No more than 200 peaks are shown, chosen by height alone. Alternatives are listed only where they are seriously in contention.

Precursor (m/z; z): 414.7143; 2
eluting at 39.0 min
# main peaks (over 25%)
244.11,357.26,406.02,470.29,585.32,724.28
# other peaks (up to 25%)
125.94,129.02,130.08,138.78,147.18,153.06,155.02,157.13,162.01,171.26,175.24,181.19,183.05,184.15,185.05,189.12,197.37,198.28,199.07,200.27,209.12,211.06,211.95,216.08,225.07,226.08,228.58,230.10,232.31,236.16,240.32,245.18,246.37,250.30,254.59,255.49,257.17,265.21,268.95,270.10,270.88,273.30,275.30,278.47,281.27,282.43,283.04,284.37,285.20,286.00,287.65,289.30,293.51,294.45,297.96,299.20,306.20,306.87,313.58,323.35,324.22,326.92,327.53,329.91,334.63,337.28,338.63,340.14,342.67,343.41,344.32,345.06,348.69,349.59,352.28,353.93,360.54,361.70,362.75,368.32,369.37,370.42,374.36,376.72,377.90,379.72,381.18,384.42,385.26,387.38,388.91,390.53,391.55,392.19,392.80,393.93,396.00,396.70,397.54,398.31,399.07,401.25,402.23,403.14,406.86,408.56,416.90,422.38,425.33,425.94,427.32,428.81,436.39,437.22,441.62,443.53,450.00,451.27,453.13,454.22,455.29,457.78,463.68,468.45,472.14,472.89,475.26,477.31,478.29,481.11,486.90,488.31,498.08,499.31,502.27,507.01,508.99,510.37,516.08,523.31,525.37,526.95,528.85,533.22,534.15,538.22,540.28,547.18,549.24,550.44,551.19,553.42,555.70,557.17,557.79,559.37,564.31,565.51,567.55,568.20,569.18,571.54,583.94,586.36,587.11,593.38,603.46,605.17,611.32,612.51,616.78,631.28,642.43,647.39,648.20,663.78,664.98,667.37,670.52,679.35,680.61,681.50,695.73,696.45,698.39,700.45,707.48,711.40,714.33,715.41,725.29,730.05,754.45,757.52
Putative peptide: NENNIPK
Confidence: very likely
Monoisotopic mass: 827.4137 Da; Precursor mass error: +0.4 ppm; Cleavages seen: 4 of 6; Protein: Uncharacterized protein (TNCV_844411, A0A8X7BLG6); Protein's organism: Trichonephila clavipes; Measured neutral mass: 827.414 Da
Ions assigned:
585.32  y5
406.02  parent-H2O^2
244.11  b2 or y2
357.26  y3
226.08  b2-H2O
568.20  b5-NH3
216.08  a2
586.36  y5 iso1
472.14  b4
129.02  y1-H2O
147.18  y1
714.33  y6
340.14  b3-H2O
569.18  b5-NH3 iso1
715.41  y6 iso1

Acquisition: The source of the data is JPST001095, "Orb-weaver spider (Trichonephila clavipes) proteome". Taxonomy: Trichonephila clavipes. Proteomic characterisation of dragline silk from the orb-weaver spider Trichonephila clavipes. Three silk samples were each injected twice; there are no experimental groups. Experimental condition: material: dragline silk. The protease used was trypsin. The instrument was LTQ Orbitrap. Expect fragment mass errors of up to 0.5 m/z.